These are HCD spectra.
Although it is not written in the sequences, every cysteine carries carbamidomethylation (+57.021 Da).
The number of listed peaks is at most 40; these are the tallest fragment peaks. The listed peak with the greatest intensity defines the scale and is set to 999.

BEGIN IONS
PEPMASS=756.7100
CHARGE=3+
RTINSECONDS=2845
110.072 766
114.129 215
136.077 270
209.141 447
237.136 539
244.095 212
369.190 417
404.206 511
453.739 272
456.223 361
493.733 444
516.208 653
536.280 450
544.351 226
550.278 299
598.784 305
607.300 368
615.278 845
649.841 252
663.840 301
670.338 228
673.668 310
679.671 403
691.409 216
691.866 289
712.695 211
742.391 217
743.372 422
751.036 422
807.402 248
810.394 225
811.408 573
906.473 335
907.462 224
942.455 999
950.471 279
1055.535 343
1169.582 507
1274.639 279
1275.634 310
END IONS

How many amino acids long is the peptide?
A total of 19 residues.

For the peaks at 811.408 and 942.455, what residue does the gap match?
Gap 131.047: methionine (M), residue mass 131.040.

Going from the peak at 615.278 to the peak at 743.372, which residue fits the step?
Measured gap 128.094 versus residue mass 128.095: a match to lysine (K).

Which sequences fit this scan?
DREDVKNEINIMNQLSHVN 0.99

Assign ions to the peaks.
369.190 [y3], 456.223 [y4], 811.408 [y7], 942.455 [y8], 1055.535 [y9], 1169.582 [y10], 516.208 [b4], 615.278 [b5], 743.372 [b6], 493.733 [b8^2+], 550.278 [b9^2+], 607.300 [b10^2+], 663.840 [b11^2+], 950.471 [b16^2+], 598.784 [b10-17^2+], 751.036 [parent-17^3+], 209.141 [int(HV-28)], 237.136 [int(HV)], 244.095 [int(NE)], 110.072 [imm H]

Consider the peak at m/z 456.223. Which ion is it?
Identity of m/z 456.223: y4 - the last 4 residues (SHVN), charge 1+.